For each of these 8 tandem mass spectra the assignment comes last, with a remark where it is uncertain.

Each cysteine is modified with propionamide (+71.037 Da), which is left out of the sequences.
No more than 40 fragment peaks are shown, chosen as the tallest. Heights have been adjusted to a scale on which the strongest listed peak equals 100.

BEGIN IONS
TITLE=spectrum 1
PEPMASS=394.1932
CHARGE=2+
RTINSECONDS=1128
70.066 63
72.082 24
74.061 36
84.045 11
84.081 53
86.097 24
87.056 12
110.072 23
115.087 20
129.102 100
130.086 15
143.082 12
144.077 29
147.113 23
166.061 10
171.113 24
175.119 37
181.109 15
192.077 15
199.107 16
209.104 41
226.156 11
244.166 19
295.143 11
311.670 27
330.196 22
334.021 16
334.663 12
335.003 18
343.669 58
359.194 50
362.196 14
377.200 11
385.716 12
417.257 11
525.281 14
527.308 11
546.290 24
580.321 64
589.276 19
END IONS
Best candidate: TPSHAM[+15.9949]K (90%)
Monoisotopic mass: 786.3694 Da
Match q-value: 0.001
Ions assigned: 147.113 = y1 +K | 589.276 = y5 | 295.143 = y5²⁺ | 343.669 = y6²⁺ +P | 199.107 = b2 +TP | 129.102 = y1-H2O | 130.086 = y1-NH3 | 525.281 = y5-CH4SO | 311.670 = y6-CH4SO²⁺ | 334.663 = y6-H2O²⁺ | 74.061 = a1 | 171.113 = a2 | 362.196 = parent-CH4SO²⁺ | 70.066 = imm. P | 84.081 = imm. K-NH3 | 110.072 = imm. H

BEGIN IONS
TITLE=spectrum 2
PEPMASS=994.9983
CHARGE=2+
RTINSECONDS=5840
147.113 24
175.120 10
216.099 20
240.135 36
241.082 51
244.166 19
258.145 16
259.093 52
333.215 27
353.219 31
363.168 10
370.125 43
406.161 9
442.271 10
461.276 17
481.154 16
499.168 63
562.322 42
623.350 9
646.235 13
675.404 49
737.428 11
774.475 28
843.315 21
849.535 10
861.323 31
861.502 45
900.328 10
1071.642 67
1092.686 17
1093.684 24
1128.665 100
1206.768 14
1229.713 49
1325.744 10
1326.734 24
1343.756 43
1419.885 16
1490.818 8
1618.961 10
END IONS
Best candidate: [-18.0106]-EEEEFNTGPLSVLTQSVK (55%); else anything else (45%)
Ions assigned: 147.113 = y1 +K | 333.215 = y3 +SV | 461.276 = y4 +Q | 562.322 = y5 +T | 675.404 = y6 +L | 774.475 = y7 +V | 861.502 = y8 +S | 1071.642 = y10 +PL | 1128.665 = y11 +G | 1229.713 = y12 +T | 1343.756 = y13 +N | 1490.818 = y14 +F | 241.082 = b2 +[-18.0106]-EE | 370.125 = b3 +E | 499.168 = b4 +E | 646.235 = b5 +F | 861.323 = b7 +NT | 1325.744 = y13-H2O | 1326.734 = y13-NH3 | 481.154 = b4-H2O | 843.315 = b7-H2O | 216.099 = int(NT) | 259.093 = int(EE) | 363.168 = int(FNT) | 406.161 = int(EEF)

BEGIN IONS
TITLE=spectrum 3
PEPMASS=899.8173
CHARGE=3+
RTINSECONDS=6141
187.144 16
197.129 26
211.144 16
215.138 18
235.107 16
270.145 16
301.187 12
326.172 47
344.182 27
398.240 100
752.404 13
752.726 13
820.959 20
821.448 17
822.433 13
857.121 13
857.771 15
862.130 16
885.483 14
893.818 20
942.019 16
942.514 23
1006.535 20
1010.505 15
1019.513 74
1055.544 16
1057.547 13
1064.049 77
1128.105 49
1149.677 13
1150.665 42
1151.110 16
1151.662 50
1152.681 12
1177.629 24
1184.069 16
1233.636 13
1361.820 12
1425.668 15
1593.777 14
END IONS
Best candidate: LTEVKDELEPLLELVEQGIIPPGK, carrying a calcium ion in place of two protons (+37.947 Da) at an undetermined site (40%); else anything else (60%)
Ions assigned: 301.187 = y3 +PGK | 398.240 = y4 +P | 1150.665 = y11 | 820.959 = y15²⁺ | 885.483 = y16²⁺ +E | 942.019 = y17²⁺ +L | 1006.535 = y18²⁺ +E | 1064.049 = y19²⁺ +D | 1128.105 = y20²⁺ +K | 1177.629 = y21²⁺ +V | 215.138 = b2 +LT | 344.182 = b3 +E | 1057.547 = b9 | 1055.544 = y19-NH3²⁺ | 1233.636 = y22-NH3²⁺ | 197.129 = b2-H2O | 326.172 = b3-H2O | 187.144 = a2 | 893.818 = parent-H2O³⁺ | 211.144 = int(PL) | 942.514 = y17²⁺ 13C | 1151.662 = y11 13C

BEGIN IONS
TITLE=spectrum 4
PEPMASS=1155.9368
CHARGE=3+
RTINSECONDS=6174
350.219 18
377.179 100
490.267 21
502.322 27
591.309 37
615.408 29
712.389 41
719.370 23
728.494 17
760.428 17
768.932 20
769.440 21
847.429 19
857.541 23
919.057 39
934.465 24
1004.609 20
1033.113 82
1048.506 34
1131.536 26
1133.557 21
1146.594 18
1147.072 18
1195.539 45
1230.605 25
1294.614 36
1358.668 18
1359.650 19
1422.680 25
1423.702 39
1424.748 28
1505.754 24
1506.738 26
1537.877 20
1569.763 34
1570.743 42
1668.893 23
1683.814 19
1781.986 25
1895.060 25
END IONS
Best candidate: VLHIVNFNTSVQALMLLFQ[+0.9840]VM[+15.9949]NSQQTISDR selected as M+2 (35%); else VLHIVN[+0.9840]FNTSVQALMLLFQVM[+15.9949]NSQQTISDR selected as M+2 (20%); else VLHIVNFN[+0.9840]TSVQALMLLFQVM[+15.9949]NSQQTISDR selected as M+2 (15%); else VLHIVNFNTSVQALMLLFQVM[+15.9949]NSQQTISDR selected as M+3 (10%); else anything else (20%)
The extra dalton could be deamidation or an isotope peak.
Ions assigned, assuming the first: 377.179 = y3 +SDR | 490.267 = y4 +I | 591.309 = y5 +T | 719.370 = y6 +Q | 847.429 = y7 +Q | 934.465 = y8 +S | 1048.506 = y9 +N | 1195.539 = y10 +M[+15.9949] | 1294.614 = y11 +V | 1683.814 = y14 +LFQ[+0.9840] | 350.219 = b3 +VLH | 712.389 = b13²⁺ | 768.932 = b14²⁺ +L | 1131.536 = y10-CH4SO | 1230.605 = y11-CH4SO | 1359.650 = y12-CH4SO | 769.440 = b14²⁺ 13C

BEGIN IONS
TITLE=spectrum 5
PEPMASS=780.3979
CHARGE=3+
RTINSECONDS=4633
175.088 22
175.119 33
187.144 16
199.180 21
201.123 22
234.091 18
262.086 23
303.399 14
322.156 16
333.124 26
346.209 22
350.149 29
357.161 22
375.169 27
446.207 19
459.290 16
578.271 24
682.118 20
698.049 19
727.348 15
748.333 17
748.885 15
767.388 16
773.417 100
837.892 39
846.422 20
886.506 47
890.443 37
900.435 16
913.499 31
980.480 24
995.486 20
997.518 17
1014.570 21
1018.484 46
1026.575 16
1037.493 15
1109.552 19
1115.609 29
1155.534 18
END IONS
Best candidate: CSLALPHDESVTQLGQELAQK selected as M+1 (99%)
Monoisotopic mass: 2337.1635 Da
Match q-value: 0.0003
Ions assigned: 346.209 = y3 +AQK | 459.290 = y4 +L | 773.417 = y7 +GQE | 886.506 = y8 +L | 1014.570 = y9 +Q | 1115.609 = y10 +T | 890.443 = y16²⁺ | 262.086 = b2 +CS | 375.169 = b3 +L | 446.207 = b4 +A | 357.161 = b3-H2O | 234.091 = a2 | 201.123 = int(SL) | 350.149 = int(PHD)

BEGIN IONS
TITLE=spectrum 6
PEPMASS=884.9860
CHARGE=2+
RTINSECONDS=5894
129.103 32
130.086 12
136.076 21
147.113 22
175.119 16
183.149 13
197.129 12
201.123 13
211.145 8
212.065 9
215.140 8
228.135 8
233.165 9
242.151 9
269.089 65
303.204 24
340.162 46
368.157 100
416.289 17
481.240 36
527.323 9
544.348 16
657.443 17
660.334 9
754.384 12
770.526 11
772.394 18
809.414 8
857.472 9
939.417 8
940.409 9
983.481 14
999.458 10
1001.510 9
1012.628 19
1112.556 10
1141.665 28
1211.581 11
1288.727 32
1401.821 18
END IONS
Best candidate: N[-17.0265]NGVLFENQLLQIGVK (35%); else NN[-17.0265]GVLFENQLLQIGVK (35%); else anything else (30%)
The fragments leave the site open.
Ions assigned, assuming the first: 147.113 = y1 +K | 303.204 = y3 +GV | 416.289 = y4 +I | 544.348 = y5 +Q | 770.526 = y7 +LL | 1012.628 = y9 +NQ | 1141.665 = y10 +E | 1288.727 = y11 +F | 1401.821 = y12 +L | 212.065 = b2 +N[-17.0265]N | 269.089 = b3 +G | 368.157 = b4 +V | 481.240 = b5 +L | 999.458 = b9 | 1112.556 = b10 +L | 129.103 = y1-H2O | 130.086 = y1-NH3 | 527.323 = y5-NH3 | 340.162 = a4 | 242.151 = int(QL)

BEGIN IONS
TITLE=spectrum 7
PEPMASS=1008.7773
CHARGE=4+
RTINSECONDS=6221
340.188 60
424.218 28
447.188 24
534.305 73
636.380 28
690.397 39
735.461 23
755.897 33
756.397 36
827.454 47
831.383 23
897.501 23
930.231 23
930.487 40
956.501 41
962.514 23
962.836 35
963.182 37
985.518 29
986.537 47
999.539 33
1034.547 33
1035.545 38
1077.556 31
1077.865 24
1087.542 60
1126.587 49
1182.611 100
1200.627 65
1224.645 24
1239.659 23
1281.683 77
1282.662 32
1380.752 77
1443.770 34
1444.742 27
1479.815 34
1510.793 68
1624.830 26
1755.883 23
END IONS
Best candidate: ELAPELFESQPDLLHQLVTIMNPNVLMEHGVPVYR selected as M+3 (70%); else ELAPELFESQPDLLHQ[+0.9840]LVTIMNPNVLMEHGVPVYR selected as M+2 (15%); else anything else (15%)
The extra dalton could be deamidation or an isotope peak.
Ions assigned, assuming the first: 534.305 = y4 | 690.397 = y6 +GV | 827.454 = y7 +H | 956.501 = y8 +E | 1087.542 = y9 +M | 1200.627 = y10 +L | 1510.793 = y13 +PNV | 755.897 = y13²⁺ | 1624.830 = y14 +N | 1755.883 = y15 +M | 985.518 = y17²⁺ +TI | 962.514 = y25³⁺ | 1182.611 = y10-H2O | 1281.683 = y11-H2O | 1282.662 = y11-NH3 | 340.188 = int(PEL) | 756.397 = y13²⁺ 13C

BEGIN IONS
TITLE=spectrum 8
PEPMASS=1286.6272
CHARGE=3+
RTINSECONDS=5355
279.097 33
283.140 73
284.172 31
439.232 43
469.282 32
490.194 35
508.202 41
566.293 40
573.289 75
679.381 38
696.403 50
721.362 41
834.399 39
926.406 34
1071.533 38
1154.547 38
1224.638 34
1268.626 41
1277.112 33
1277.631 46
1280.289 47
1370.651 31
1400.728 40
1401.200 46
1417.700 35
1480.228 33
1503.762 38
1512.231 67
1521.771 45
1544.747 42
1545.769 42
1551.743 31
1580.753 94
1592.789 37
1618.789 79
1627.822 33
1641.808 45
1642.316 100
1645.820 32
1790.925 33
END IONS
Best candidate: DYTQINVGNLELSANHNILQIVDVCM[+15.9949]ESEKDHK selected as M+1 (60%); else anything else (40%)
Ions assigned: 284.172 = y2 +HK | 1512.231 = y26²⁺ | 1618.789 = y28²⁺ +NV | 279.097 = b2 +DY | 508.202 = b4 +TQ | 834.399 = b7 +INV | 1417.700 = y24-H2O²⁺ | 1480.228 = y26-CH4SO²⁺ | 490.194 = b4-H2O | 1280.289 = parent-H2O³⁺

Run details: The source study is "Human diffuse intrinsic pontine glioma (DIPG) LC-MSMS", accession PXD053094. Source species: Homo sapiens. Conditions of this sample: material: anti-Flag immunoprecipitate from whole-cell lysate; extract: Flag affinity pull-down, SDS-PAGE gel bands. Proteolysis: trypsin. Instrument and fragmentation method: Q Exactive HF, HCD.